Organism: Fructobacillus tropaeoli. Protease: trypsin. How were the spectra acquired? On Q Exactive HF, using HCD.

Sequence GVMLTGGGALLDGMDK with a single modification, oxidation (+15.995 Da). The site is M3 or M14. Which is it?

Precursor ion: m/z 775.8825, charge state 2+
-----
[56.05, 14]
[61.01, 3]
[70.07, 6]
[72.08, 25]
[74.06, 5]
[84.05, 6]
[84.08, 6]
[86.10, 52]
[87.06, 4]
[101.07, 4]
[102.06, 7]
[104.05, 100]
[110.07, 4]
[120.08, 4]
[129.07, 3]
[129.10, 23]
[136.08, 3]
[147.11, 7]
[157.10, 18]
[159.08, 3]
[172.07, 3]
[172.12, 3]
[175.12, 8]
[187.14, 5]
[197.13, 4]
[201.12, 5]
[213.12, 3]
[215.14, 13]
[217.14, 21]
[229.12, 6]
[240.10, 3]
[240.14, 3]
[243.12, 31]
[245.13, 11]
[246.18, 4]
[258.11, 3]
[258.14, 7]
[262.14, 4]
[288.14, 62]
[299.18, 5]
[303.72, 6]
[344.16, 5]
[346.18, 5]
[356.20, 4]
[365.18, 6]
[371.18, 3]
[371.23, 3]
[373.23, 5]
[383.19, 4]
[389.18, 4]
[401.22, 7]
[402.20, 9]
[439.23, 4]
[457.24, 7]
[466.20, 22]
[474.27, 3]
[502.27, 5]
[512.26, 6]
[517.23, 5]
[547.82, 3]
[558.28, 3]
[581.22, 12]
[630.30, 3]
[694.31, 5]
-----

Evidence: b_3 at 288.14, y_4 at 466.20 and y_5 at 581.22. Fits M14. Does not fit M3. site: M14 | peptide: GVMLTGGGALLDGM(ox)DK.

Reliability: 0.99
Assigned peaks: 72.08 Imm-V, 74.06 Imm-T, 84.08 Imm-K-NH3, 86.10 Imm-L/I, 101.07 GA-CO internal, 104.05 Imm-M, 129.07 GA internal, 129.10 a_2, 147.11 y_1, 157.10 b_2, 159.08 TG internal, 172.07 GGG internal, 187.14 LT-CO internal, 197.13 LT-H2O internal, 201.12 LD-CO internal, 215.14 LT internal, 217.14 ML-CO internal, 229.12 LD internal, 245.13 ML internal, 262.14 y_2, 288.14 b_3, 346.18 MLT internal, 373.23 a_4, 401.22 b_4, 402.20 y_4-CH4SO, 466.20 y_4, 474.27 a_5, 502.27 b_5, 517.23 y_5-CH4SO, 581.22 y_5, 694.31 y_6